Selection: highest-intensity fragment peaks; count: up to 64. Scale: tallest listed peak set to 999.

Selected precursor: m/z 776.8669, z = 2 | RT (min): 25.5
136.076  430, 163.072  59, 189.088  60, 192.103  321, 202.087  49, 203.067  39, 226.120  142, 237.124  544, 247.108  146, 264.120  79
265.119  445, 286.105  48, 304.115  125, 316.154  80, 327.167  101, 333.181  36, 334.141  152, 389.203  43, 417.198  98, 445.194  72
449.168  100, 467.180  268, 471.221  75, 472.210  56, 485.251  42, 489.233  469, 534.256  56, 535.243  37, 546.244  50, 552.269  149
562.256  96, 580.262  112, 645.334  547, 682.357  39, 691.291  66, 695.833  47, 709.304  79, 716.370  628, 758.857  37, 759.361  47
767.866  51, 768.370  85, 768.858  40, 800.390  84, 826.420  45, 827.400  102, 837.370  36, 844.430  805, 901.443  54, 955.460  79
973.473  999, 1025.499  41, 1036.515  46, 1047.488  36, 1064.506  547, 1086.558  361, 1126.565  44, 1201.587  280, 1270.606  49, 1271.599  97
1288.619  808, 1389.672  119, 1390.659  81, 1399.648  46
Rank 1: YTSDLEQARPQTSG (confidence 0.99)
Elemental formula: C64H101N19O26; Theoretical neutral mass: 1551.7165 Da; Mass error: +1.8 ppm; Explained intensity: 91%; Cleavages seen: 11 of 13; Protein: Epsin-3 (EPN3, Q9H201); Location: 195-208; Taxon: Homo sapiens
Fragment annotation:
| m/z | ion |
|---|---|
| 973.47 | y9 |
| 1288.62 | y12 |
| 844.43 | y8 |
| 716.37 | y7 |
| 645.33 | y6 |
| 1064.51 | b9 |
| 237.12 | a2 |
| 489.23 | y5 |
| 265.12 | b2 |
| 136.08 | imm(Y) |
| 1086.56 | y10 |
| 1201.59 | y11 |
| 467.18 | b4 |
| 334.14 | b3-H2O |
| 552.27 | a5 |
| 247.11 | b2-H2O |
| 226.12 | internal-PQ |
| 304.12 | internal-TSD |
| 1389.67 | y13 |
| 580.26 | b5 |
| 827.40 | y8-NH3 |
| 327.17 | internal-PQT |
| 449.17 | b4-H2O |
| 417.20 | internal-TSDL |
| 1271.60 | b11-H2O |
| 562.26 | b5-H2O |
| 768.37 | prec-H2O^2+ M+1 |
| 1390.66 | b12 |
| 316.15 | internal-SDL |
| 955.46 | y9-H2O |
| 709.30 | b6 |
| 264.12 | y3 |
| 471.22 | y5-H2O |
| 445.19 | internal-SDLE |
| 691.29 | b6-H2O |
| 189.09 | internal-TS |
| 163.07 | y2 |
| 472.21 | y5-NH3 |
| 767.87 | prec-H2O^2+ |
| 1270.61 | y12-H2O |
| 286.11 | internal-TSD-H2O |
| 695.83 | b12^2+ |
| 1036.52 | a9 |
| 826.42 | y8-H2O |
| 485.25 | internal-EQAR |
| 203.07 | internal-SD |
| 837.37 | b7 |
| 1047.49 | b9-NH3 |

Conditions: The material is from Homo sapiens. Peptide fragmentation: HCD.